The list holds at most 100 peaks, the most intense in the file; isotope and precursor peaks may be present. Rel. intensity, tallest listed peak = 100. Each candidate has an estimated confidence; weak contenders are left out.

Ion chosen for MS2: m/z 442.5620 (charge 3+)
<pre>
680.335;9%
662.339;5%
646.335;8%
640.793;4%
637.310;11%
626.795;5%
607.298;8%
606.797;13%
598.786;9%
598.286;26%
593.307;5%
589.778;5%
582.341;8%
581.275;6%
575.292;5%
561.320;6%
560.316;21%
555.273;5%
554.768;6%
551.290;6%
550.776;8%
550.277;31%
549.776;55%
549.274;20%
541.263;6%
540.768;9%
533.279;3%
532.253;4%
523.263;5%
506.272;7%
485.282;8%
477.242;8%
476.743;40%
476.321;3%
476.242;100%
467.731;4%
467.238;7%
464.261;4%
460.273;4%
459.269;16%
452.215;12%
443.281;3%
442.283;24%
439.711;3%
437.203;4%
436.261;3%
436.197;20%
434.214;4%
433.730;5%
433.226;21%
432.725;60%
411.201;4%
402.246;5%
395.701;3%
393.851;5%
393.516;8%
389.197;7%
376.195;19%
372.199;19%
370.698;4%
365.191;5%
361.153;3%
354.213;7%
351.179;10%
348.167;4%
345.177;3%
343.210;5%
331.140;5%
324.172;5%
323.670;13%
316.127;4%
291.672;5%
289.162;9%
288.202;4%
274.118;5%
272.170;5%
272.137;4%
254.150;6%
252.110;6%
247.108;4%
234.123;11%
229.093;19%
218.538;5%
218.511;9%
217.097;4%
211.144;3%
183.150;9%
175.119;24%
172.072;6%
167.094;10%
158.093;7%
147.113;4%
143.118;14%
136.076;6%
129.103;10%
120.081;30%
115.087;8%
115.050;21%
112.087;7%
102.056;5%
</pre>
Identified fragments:
m/z 175.119: y1
m/z 289.162: y2
m/z 436.197: y3
m/z 549.274: y4
m/z 646.335: y5
m/z 323.670: y5 2+
m/z 351.179: b3
m/z 464.261: b4
m/z 551.290: b5
m/z 680.335: b6
m/z 389.197: b7 2+
m/z 158.093: y1-NH3
m/z 272.137: y2-NH3
m/z 372.199: y3-CH4SO
m/z 485.282: y4-CH4SO
m/z 532.253: y4-NH3
m/z 291.672: y5-CH4SO 2+
m/z 533.279: b5-H2O
m/z 129.103: a2
m/z 102.056: imm(E)
m/z 112.087: imm(R-NH3)
m/z 324.172: y5 2+ M+1
m/z 437.203: y3 M+1
Candidate: VGH(+57.02)LSEPLM(+15.99)NR 0.25; else (+57.02)-VGHLSEPLM(+15.99)NR 0.15; else none of these 0.60
The site of the modification is ambiguous.

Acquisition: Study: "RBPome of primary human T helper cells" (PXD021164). Biological source: Homo sapiens. The study maps RNA-binding proteins (the RBPome) of primary T helper cells by UV crosslinking followed by oligo-dT RNA interactome capture and orthogonal organic phase separation. This human RNA interactome capture subset compares UV-crosslinked with non-crosslinked CD4+ T cell blasts cultured under TH0 conditions from separate donors, plus one induced regulatory T cell sample. Conditions of this sample: material: CD4+ T helper cells (TH0 culture); treatment: UV crosslinking; extract: oligo-dT RNA interactome capture eluate, RNase treated. The protease here was trypsin. The spectra come from Q Exactive HF, and fragmentation was by HCD.